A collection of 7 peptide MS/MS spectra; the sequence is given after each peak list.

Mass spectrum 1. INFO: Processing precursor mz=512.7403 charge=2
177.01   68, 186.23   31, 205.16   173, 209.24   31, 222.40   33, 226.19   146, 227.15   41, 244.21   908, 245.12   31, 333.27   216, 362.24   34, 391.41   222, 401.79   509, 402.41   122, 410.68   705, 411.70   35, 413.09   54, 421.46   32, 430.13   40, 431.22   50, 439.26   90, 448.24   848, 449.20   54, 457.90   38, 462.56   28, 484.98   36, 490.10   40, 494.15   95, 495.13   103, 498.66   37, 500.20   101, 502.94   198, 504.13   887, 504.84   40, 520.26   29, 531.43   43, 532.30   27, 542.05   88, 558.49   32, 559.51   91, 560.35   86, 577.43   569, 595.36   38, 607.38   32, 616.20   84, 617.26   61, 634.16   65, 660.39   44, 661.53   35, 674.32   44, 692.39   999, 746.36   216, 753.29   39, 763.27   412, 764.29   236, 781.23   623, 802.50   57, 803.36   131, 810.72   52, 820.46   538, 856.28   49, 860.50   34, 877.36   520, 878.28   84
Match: FGQDEGFPK, 99%
Theoretical neutral mass: 1023.4662 Da
Fragment assignments:
177.01   68 = a2, 186.23   31 = ?, 205.16   173 = b2, 209.24   31 = ?, 222.40   33 = ?, 226.19   146 = y2-H2O, 227.15   41 = ?, 244.21   908 = y2, 245.12   31 = ?, 333.27   216 = b3, 362.24   34 = ?, 391.41   222 = y3, 401.79   509 = ?, 402.41   122 = ?, 410.68   705 = y7++, 411.70   35 = ?, 413.09   54 = ?, 421.46   32 = ?, 430.13   40 = ?, 431.22   50 = ?, 439.26   90 = y8++, 448.24   848 = y4 or b4, 449.20   54 = ?, 457.90   38 = ?, 462.56   28 = ?, 484.98   36 = ?, 490.10   40 = ?, 494.15   95 = ?, 495.13   103 = ?, 498.66   37 = ?, 500.20   101 = ?, 502.94   198 = ?, 504.13   887 = parent-H2O++, 504.84   40 = ?, 520.26   29 = ?, 531.43   43 = ?, 532.30   27 = ?, 542.05   88 = ?, 558.49   32 = ?, 559.51   91 = ?, 560.35   86 = ?, 577.43   569 = y5, 595.36   38 = ?, 607.38   32 = ?, 616.20   84 = b6-H2O, 617.26   61 = ?, 634.16   65 = b6, 660.39   44 = ?, 661.53   35 = ?, 674.32   44 = y6-H2O, 692.39   999 = y6, 746.36   216 = ?, 753.29   39 = ?, 763.27   412 = b7-H2O, 764.29   236 = b7-H2O M+1, 781.23   623 = b7, 802.50   57 = y7-H2O, 803.36   131 = y7-NH3, 810.72   52 = ?, 820.46   538 = y7, 856.28   49 = ?, 860.50   34 = ?, 877.36   520 = y8, 878.28   84 = ?

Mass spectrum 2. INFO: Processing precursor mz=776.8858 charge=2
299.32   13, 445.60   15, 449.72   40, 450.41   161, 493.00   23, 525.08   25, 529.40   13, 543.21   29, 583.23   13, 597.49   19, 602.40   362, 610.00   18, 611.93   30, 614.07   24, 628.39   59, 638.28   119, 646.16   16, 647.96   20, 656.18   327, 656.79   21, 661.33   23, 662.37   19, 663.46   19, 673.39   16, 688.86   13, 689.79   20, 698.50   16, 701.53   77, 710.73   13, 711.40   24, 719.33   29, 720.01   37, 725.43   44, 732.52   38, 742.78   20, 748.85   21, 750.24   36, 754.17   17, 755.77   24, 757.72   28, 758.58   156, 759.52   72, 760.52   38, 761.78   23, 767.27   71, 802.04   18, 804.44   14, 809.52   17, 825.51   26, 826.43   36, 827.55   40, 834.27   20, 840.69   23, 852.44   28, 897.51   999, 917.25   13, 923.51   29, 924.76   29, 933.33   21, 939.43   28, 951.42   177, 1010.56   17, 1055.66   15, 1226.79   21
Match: YYTDIPVVPNDTR, 90%
Theoretical neutral mass: 1551.7569 Da
Fragment assignments:
299.32   13 = ?, 445.60   15 = ?, 449.72   40 = ?, 450.41   161 = ?, 493.00   23 = ?, 525.08   25 = b4-H2O, 529.40   13 = ?, 543.21   29 = b4, 583.23   13 = ?, 597.49   19 = ?, 602.40   362 = y5, 610.00   18 = ?, 611.93   30 = ?, 614.07   24 = y11++, 628.39   59 = a5, 638.28   119 = b5-H2O, 646.16   16 = ?, 647.96   20 = ?, 656.18   327 = b5, 656.79   21 = ?, 661.33   23 = ?, 662.37   19 = ?, 663.46   19 = ?, 673.39   16 = ?, 688.86   13 = ?, 689.79   20 = ?, 698.50   16 = ?, 701.53   77 = y6, 710.73   13 = ?, 711.40   24 = ?, 719.33   29 = ?, 720.01   37 = ?, 725.43   44 = a6, 732.52   38 = ?, 742.78   20 = ?, 748.85   21 = ?, 750.24   36 = ?, 754.17   17 = ?, 755.77   24 = ?, 757.72   28 = ?, 758.58   156 = ?, 759.52   72 = ?, 760.52   38 = ?, 761.78   23 = ?, 767.27   71 = ?, 802.04   18 = ?, 804.44   14 = ?, 809.52   17 = ?, 825.51   26 = ?, 826.43   36 = ?, 827.55   40 = ?, 834.27   20 = ?, 840.69   23 = ?, 852.44   28 = b7, 897.51   999 = y8, 917.25   13 = ?, 923.51   29 = a8, 924.76   29 = ?, 933.33   21 = ?, 939.43   28 = ?, 951.42   177 = b8, 1010.56   17 = ?, 1055.66   15 = ?, 1226.79   21 = y11

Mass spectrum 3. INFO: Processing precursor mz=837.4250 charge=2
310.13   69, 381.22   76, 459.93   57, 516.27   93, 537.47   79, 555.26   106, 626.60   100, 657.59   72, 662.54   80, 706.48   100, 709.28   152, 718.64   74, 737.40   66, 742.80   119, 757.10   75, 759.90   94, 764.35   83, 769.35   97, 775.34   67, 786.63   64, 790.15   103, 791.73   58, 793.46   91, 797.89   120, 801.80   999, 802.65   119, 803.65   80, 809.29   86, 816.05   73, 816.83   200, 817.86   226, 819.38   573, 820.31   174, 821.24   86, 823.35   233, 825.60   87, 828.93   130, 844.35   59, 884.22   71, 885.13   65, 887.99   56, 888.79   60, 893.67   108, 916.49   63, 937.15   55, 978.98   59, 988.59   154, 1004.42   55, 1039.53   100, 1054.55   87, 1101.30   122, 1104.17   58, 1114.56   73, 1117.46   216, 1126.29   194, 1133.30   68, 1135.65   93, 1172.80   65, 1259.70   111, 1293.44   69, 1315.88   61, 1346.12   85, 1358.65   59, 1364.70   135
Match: EWVSALTTEYLAYK, 90%
Theoretical neutral mass: 1672.8348 Da
Fragment assignments:
310.13   69 = y2, 381.22   76 = y3, 459.93   57 = ?, 516.27   93 = ?, 537.47   79 = ?, 555.26   106 = b5-H2O, 626.60   100 = ?, 657.59   72 = y5, 662.54   80 = ?, 706.48   100 = ?, 709.28   152 = ?, 718.64   74 = ?, 737.40   66 = ?, 742.80   119 = ?, 757.10   75 = ?, 759.90   94 = ?, 764.35   83 = ?, 769.35   97 = b7-H2O or y6-NH3, 775.34   67 = ?, 786.63   64 = y6, 790.15   103 = ?, 791.73   58 = ?, 793.46   91 = ?, 797.89   120 = ?, 801.80   999 = ?, 802.65   119 = ?, 803.65   80 = ?, 809.29   86 = ?, 816.05   73 = ?, 816.83   200 = ?, 817.86   226 = ?, 819.38   573 = ?, 820.31   174 = ?, 821.24   86 = ?, 823.35   233 = ?, 825.60   87 = ?, 828.93   130 = ?, 844.35   59 = ?, 884.22   71 = ?, 885.13   65 = ?, 887.99   56 = ?, 888.79   60 = ?, 893.67   108 = ?, 916.49   63 = ?, 937.15   55 = ?, 978.98   59 = ?, 988.59   154 = y8, 1004.42   55 = ?, 1039.53   100 = ?, 1054.55   87 = ?, 1101.30   122 = ?, 1104.17   58 = ?, 1114.56   73 = ?, 1117.46   216 = ?, 1126.29   194 = ?, 1133.30   68 = ?, 1135.65   93 = ?, 1172.80   65 = y10, 1259.70   111 = y11, 1293.44   69 = ?, 1315.88   61 = ?, 1346.12   85 = ?, 1358.65   59 = y12, 1364.70   135 = b12

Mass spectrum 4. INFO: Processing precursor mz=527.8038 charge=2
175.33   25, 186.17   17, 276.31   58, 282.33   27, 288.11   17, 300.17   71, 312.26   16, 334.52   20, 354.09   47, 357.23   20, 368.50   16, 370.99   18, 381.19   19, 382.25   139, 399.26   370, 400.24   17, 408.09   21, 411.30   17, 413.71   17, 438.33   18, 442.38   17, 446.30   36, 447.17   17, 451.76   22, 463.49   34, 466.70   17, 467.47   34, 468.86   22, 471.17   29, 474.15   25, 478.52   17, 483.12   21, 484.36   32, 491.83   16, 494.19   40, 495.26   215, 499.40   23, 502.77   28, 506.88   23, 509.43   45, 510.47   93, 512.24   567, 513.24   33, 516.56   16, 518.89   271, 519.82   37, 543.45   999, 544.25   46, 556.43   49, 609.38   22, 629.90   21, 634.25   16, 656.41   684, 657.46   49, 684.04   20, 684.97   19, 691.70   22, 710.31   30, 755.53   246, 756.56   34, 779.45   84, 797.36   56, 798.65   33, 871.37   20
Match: GGGQVLPGLTR, 99%
Theoretical neutral mass: 1053.5931 Da
Fragment assignments:
175.33   25 = ?, 186.17   17 = ?, 276.31   58 = y2, 282.33   27 = ?, 288.11   17 = ?, 300.17   71 = b4, 312.26   16 = ?, 334.52   20 = ?, 354.09   47 = ?, 357.23   20 = ?, 368.50   16 = ?, 370.99   18 = ?, 381.19   19 = ?, 382.25   139 = b5-NH3, 399.26   370 = b5, 400.24   17 = b5 M+1, 408.09   21 = ?, 411.30   17 = ?, 413.71   17 = ?, 438.33   18 = ?, 442.38   17 = ?, 446.30   36 = y4, 447.17   17 = ?, 451.76   22 = ?, 463.49   34 = ?, 466.70   17 = ?, 467.47   34 = ?, 468.86   22 = ?, 471.17   29 = ?, 474.15   25 = ?, 478.52   17 = ?, 483.12   21 = ?, 484.36   32 = a6, 491.83   16 = ?, 494.19   40 = ?, 495.26   215 = b6-NH3, 499.40   23 = y10++, 502.77   28 = ?, 506.88   23 = ?, 509.43   45 = ?, 510.47   93 = ?, 512.24   567 = b6, 513.24   33 = b6 M+1, 516.56   16 = ?, 518.89   271 = parent-H2O++, 519.82   37 = ?, 543.45   999 = y5, 544.25   46 = y5 M+1, 556.43   49 = ?, 609.38   22 = b7, 629.90   21 = ?, 634.25   16 = ?, 656.41   684 = y6, 657.46   49 = y6 M+1, 684.04   20 = ?, 684.97   19 = ?, 691.70   22 = ?, 710.31   30 = ?, 755.53   246 = y7, 756.56   34 = y7 M+1, 779.45   84 = b9, 797.36   56 = ?, 798.65   33 = ?, 871.37   20 = ?

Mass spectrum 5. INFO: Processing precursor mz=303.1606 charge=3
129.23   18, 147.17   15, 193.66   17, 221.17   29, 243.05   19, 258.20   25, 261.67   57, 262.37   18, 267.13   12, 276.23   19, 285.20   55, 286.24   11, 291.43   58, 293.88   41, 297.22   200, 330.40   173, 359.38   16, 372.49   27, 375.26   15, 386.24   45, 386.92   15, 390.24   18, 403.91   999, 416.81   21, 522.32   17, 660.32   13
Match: TFHFVEK, 99%
Theoretical neutral mass: 906.4600 Da
Fragment assignments:
129.23   18 = ?, 147.17   15 = ?, 193.66   17 = ?, 221.17   29 = a2, 243.05   19 = ?, 258.20   25 = ?, 261.67   57 = y4++, 262.37   18 = ?, 267.13   12 = ?, 276.23   19 = ?, 285.20   55 = ?, 286.24   11 = ?, 291.43   58 = ?, 293.88   41 = ?, 297.22   200 = parent-H2O+++, 330.40   173 = y5++, 359.38   16 = ?, 372.49   27 = ?, 375.26   15 = ?, 386.24   45 = b3, 386.92   15 = ?, 390.24   18 = ?, 403.91   999 = y6++, 416.81   21 = ?, 522.32   17 = y4, 660.32   13 = ?

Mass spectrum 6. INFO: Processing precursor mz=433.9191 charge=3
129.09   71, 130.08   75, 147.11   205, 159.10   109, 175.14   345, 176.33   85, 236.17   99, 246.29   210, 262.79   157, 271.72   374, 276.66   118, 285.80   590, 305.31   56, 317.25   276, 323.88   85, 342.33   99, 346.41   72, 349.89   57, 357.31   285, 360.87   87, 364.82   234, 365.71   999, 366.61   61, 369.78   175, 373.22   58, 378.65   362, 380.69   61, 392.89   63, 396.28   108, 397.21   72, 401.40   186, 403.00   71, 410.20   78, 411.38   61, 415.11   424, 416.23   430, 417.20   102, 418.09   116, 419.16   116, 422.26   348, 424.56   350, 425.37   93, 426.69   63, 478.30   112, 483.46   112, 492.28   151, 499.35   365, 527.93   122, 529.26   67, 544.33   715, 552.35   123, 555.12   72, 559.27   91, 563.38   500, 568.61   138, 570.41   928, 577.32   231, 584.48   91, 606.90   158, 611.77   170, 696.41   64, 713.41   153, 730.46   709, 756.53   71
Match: SSKPVAWNLAVK, 99%
Theoretical neutral mass: 1298.7347 Da
Fragment assignments:
129.09   71 = y1-H2O, 130.08   75 = y1-NH3, 147.11   205 = y1, 159.10   109 = imm(W), 175.14   345 = b2, 176.33   85 = ?, 236.17   99 = ?, 246.29   210 = y2, 262.79   157 = ?, 271.72   374 = ?, 276.66   118 = b6-H2O++, 285.80   590 = b6++, 305.31   56 = ?, 317.25   276 = y3, 323.88   85 = ?, 342.33   99 = ?, 346.41   72 = ?, 349.89   57 = ?, 357.31   285 = ?, 360.87   87 = ?, 364.82   234 = ?, 365.71   999 = y6++, 366.61   61 = ?, 369.78   175 = b7-H2O++, 373.22   58 = ?, 378.65   362 = b7++, 380.69   61 = ?, 392.89   63 = ?, 396.28   108 = ?, 397.21   72 = ?, 401.40   186 = y7++, 403.00   71 = ?, 410.20   78 = ?, 411.38   61 = ?, 415.11   424 = ?, 416.23   430 = ?, 417.20   102 = ?, 418.09   116 = ?, 419.16   116 = ?, 422.26   348 = ?, 424.56   350 = ?, 425.37   93 = ?, 426.69   63 = ?, 478.30   112 = ?, 483.46   112 = b9-H2O++, 492.28   151 = b9++, 499.35   365 = b5 or y9++, 527.93   122 = b10++, 529.26   67 = ?, 544.33   715 = y5, 552.35   123 = b6-H2O, 555.12   72 = ?, 559.27   91 = ?, 563.38   500 = y10++, 568.61   138 = ?, 570.41   928 = b6, 577.32   231 = b11++, 584.48   91 = ?, 606.90   158 = y11++, 611.77   170 = ?, 696.41   64 = ?, 713.41   153 = y6-NH3, 730.46   709 = y6, 756.53   71 = b7

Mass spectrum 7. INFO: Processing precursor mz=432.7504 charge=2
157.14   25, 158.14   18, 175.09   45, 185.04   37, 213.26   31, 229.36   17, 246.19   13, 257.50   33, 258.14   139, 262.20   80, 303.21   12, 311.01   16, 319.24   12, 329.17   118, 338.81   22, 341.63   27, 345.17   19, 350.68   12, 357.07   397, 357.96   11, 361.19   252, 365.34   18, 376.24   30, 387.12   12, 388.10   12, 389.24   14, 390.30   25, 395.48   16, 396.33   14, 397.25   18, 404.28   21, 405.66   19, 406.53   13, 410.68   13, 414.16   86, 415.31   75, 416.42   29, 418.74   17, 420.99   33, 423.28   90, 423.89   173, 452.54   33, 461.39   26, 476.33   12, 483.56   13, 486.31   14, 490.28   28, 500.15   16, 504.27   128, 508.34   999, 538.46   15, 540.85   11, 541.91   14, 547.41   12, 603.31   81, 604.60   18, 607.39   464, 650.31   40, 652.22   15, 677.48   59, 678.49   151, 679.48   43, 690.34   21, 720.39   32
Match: SGLVFVSR, 99%
Theoretical neutral mass: 863.4865 Da
Fragment assignments:
157.14   25 = y1-H2O, 158.14   18 = ?, 175.09   45 = y1, 185.04   37 = ?, 213.26   31 = ?, 229.36   17 = ?, 246.19   13 = ?, 257.50   33 = ?, 258.14   139 = b3, 262.20   80 = y2, 303.21   12 = ?, 311.01   16 = ?, 319.24   12 = ?, 329.17   118 = a4, 338.81   22 = ?, 341.63   27 = ?, 345.17   19 = ?, 350.68   12 = ?, 357.07   397 = b4, 357.96   11 = b4 M+1, 361.19   252 = y3, 365.34   18 = ?, 376.24   30 = ?, 387.12   12 = ?, 388.10   12 = ?, 389.24   14 = ?, 390.30   25 = ?, 395.48   16 = ?, 396.33   14 = ?, 397.25   18 = ?, 404.28   21 = ?, 405.66   19 = ?, 406.53   13 = ?, 410.68   13 = ?, 414.16   86 = ?, 415.31   75 = ?, 416.42   29 = ?, 418.74   17 = ?, 420.99   33 = ?, 423.28   90 = ?, 423.89   173 = parent-H2O++, 452.54   33 = ?, 461.39   26 = ?, 476.33   12 = ?, 483.56   13 = ?, 486.31   14 = ?, 490.28   28 = y4-H2O, 500.15   16 = ?, 504.27   128 = b5, 508.34   999 = y4, 538.46   15 = ?, 540.85   11 = ?, 541.91   14 = ?, 547.41   12 = ?, 603.31   81 = b6, 604.60   18 = ?, 607.39   464 = y5, 650.31   40 = ?, 652.22   15 = ?, 677.48   59 = ?, 678.49   151 = ?, 679.48   43 = ?, 690.34   21 = b7, 720.39   32 = y6

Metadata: The sample comes from Verticillium longisporum. Supernatant proteins precipitated with TCA/acetone, separated by 12% SDS-PAGE, lanes cut into ten slices, in-gel trypsin digestion; C18 PepMap nano-LC with LTQ Velos Pro MS/MS; Proteome Discoverer Sequest/Mascot search, spectral counting. Conditions of this sample: strain: Vl43; material: culture supernatant (exoproteome); medium: simulated xylem medium; time: 4 days in test medium after 4 days pre-culture. The protease here was trypsin. The fragmentation method was CID, and the measurements were made on LTQ Orbitrap Velos. Expect fragment mass errors of up to 0.5 m/z.